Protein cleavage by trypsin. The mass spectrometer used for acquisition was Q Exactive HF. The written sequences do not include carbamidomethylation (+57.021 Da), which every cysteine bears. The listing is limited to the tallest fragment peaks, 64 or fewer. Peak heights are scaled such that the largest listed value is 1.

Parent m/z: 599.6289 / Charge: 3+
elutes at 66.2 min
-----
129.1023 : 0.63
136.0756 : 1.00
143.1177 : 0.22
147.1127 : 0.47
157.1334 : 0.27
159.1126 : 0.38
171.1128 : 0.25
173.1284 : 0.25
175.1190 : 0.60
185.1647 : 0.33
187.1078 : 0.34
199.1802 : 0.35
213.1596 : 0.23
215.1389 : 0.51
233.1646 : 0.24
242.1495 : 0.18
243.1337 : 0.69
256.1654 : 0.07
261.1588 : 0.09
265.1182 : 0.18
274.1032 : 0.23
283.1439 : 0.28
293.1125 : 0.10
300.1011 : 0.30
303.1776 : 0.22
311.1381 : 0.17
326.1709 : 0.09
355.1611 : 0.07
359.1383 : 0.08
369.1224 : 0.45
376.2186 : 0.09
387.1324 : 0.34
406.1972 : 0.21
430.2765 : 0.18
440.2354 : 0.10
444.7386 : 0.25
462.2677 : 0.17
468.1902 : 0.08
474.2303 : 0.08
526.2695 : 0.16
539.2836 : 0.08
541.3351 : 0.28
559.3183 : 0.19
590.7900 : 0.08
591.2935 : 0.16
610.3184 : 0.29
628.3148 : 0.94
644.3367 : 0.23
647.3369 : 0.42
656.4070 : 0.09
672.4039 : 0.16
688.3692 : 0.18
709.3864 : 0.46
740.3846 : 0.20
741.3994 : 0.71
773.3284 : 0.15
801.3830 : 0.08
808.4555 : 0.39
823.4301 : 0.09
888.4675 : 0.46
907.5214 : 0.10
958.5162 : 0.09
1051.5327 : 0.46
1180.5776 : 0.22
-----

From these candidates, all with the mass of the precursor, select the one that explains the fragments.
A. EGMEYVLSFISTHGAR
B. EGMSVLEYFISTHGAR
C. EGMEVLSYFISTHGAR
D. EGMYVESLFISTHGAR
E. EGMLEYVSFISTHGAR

Candidate B. Per candidate, the matched b and y ions number 8 for A, 13 for B, 10 for C, 8 for D and 8 for E.

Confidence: 99%
Fragment assignments: 175.12 is y1; 303.18 is y3; 440.24 is y4; 628.31 is y6; 741.40 is y7; 888.47 is y8; 444.74 is y8²⁺; 1051.53 is y9; 526.27 is y9²⁺; 1180.58 is y10; 590.79 is y10²⁺; 647.34 is y11²⁺; 740.38 is y13²⁺; 300.10 is b3-H2O; 387.13 is b4-H2O; 406.20 is int LEY; 136.08 is Y immonium